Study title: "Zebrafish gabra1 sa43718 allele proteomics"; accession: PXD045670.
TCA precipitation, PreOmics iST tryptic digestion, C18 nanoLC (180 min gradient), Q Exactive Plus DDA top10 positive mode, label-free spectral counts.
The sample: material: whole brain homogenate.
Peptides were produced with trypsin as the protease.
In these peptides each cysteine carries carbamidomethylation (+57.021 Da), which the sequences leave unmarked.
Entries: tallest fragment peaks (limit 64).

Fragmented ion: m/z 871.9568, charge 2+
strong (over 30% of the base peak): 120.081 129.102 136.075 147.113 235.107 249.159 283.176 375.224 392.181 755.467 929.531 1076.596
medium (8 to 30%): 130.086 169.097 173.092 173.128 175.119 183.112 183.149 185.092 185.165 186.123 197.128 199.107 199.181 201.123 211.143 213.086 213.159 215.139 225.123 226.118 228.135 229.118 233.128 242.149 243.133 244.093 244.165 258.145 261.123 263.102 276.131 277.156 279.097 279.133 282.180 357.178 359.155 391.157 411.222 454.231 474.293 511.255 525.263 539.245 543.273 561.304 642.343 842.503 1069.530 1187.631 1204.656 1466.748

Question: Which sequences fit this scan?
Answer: IYDFQFSSPALVVEK (confident)

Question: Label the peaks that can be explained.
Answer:
* 136.075 = imm Y
* 392.181 = b3
* 120.081 = imm F
* 249.159 = a2
* 129.102 = y1-H2O
* 1076.596 = y10
* 929.531 = y9
* 755.467 = y7
* 147.113 = y1
* 375.224 = y3
* 235.107 = FS internal
* 277.156 = b2
* 201.123 = VE-CO internal
* 1187.631 = y11-NH3
* 282.180 = PAL internal
* 842.503 = y8
* 1466.748 = y13
* 474.293 = y4
* 263.102 = DF internal
* 258.145 = y2-H2O
* 279.097 = YD internal
* 130.086 = y1-NH3
* 185.092 = SP internal
* 229.118 = VE internal
* 1204.656 = y11
* 185.165 = LV-CO internal
* 169.097 = PA internal
* 539.245 = b4
* 511.255 = a4
* 213.159 = LV internal